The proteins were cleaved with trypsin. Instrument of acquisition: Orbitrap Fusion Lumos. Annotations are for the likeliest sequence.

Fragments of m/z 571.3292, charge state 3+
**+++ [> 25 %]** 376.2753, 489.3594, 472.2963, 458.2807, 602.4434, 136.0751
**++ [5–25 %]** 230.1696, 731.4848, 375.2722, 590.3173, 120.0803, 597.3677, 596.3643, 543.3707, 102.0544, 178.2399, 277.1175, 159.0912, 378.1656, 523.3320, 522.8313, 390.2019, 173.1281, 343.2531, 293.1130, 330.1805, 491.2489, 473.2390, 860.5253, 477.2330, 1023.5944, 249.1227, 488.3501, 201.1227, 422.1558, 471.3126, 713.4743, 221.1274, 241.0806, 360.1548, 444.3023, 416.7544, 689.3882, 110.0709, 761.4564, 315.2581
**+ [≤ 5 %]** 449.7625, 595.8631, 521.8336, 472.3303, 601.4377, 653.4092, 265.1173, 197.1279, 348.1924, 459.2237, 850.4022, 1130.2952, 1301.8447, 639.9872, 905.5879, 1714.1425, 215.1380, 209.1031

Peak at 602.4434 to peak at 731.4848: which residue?
Peak-to-peak difference 129.0414; matches glutamate (E), residue mass 129.0426.

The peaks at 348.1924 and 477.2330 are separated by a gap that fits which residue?
Gap: 129.0406 | Match: glutamate (E) | Residue mass: 129.0426

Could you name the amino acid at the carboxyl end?
Residue: lysine (K).

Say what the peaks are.
102.05 [imm. E], 120.08 [imm. F], 136.08 [imm. Y], 173.13 [a2], 201.12 [b2], 221.13 [int TF-CO], 230.17 [cleaved tag], 249.12 [int TF], 265.12 [int YE-CO], 277.12 [int FE], 293.11 [int YE], 330.18 [b3-H2O], 348.19 [b3], 360.15 [int TFE-H2O], 376.28 [y1], 378.17 [int TFE], 390.20 [int FEL], 422.16 [int YEE], 459.22 [b4-H2O], 472.33 [y2-NH3], 477.23 [b4], 489.36 [y2], 491.25 [int TFEL], 590.32 [b5], 602.44 [y3], 689.39 [b6], 713.47 [y4-H2O], 731.48 [y4], 860.53 [y5], 1023.59 [y6]

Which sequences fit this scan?
1. VTFELVYEELLK[+229.1629], 99%

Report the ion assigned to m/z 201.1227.
At m/z 201.1227 the ion is b2, which denotes the first 2 residues (VT), charge 1+.

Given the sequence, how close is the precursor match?
With a calculated m/z of 571.3288, the error comes to +0.6 ppm.

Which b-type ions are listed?
b2, b3, b4, b5 and b6.